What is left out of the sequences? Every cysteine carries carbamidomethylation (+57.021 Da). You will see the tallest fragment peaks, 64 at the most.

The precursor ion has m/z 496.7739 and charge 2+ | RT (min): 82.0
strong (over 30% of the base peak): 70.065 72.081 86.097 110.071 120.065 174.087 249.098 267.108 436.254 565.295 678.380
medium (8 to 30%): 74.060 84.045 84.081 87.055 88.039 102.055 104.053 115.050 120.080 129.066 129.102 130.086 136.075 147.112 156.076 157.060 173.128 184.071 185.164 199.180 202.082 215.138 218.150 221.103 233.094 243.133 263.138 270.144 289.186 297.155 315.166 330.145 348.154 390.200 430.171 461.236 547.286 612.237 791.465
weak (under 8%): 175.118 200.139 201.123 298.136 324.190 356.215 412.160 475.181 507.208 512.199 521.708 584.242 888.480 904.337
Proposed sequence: NSIM[+15.9949]VTALK - 0.80; alternatively NSIM[+15.9949]VTLAK - 0.10
The order of two neighbouring residues is in doubt.
Precursor neutral mass: 991.533 Da
Peak assignments for the first candidate: Imm-V at 72.081, Imm-T at 74.060, Imm-K-NH3 at 84.081, Imm-L/I at 86.097, a1 at 87.055, Imm-M at 104.053, y1-H2O at 129.102, y1-NH3 at 130.086, y1 at 147.112, a2 at 174.087, b2-H2O at 184.071, b2 at 202.082, b3-H2O at 297.155, b3-NH3 at 298.136, b3 at 315.166, SIM[+15.9949]-H2O internal at 330.145, SIM[+15.9949] internal at 348.154, y6 at 678.380, y7 at 791.465

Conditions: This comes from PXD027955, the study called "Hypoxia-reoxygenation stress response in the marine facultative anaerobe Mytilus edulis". Sampled organism(s): Mytilus edulis. Sample details: material: digestive gland mitochondria; extract: phosphoprotein enrichment; treatment: normoxic control. Cleavage enzyme: trypsin. The experiment used Q Exactive as its mass spectrometer.